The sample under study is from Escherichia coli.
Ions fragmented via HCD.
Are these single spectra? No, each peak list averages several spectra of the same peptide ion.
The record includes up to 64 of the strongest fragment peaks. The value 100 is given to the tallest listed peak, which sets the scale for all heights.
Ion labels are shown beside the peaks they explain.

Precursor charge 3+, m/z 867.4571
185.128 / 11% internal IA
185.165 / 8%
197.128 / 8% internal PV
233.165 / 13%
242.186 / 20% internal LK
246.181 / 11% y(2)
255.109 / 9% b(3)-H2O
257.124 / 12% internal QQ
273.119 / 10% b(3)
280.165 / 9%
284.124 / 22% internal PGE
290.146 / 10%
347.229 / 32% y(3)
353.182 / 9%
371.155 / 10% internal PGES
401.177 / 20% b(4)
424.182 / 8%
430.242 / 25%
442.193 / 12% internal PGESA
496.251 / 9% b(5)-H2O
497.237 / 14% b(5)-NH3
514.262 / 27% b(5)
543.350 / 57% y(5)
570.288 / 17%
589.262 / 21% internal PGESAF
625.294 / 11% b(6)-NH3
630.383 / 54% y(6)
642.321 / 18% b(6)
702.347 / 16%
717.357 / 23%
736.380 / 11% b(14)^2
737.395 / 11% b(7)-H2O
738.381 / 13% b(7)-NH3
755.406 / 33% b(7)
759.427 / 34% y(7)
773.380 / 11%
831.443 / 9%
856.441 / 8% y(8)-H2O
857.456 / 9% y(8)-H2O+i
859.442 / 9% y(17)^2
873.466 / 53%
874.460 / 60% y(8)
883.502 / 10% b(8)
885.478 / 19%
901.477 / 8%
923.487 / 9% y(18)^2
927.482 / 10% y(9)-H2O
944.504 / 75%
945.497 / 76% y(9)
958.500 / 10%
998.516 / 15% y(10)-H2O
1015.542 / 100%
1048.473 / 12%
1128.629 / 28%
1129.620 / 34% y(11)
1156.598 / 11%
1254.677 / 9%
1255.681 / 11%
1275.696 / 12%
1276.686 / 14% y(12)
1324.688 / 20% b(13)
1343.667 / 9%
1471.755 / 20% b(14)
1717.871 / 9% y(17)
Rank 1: GSQQLQLKPGESAFIAAN[Deamidated]ESPVTVK 0.99
Modifications: deamidation on N18
Molecular formula: C114H186N30O39
Explained intensity: 61%
Backbone bonds with an ion: 15 of 24
Protein: Mannose-6-phosphate isomerase (manA, P00946)
Residues: 355-379
Taxon: Escherichia coli
Order not shown by the fragments: G1-Q3, P9-A13, I15-A16, P21-V22, V24-K25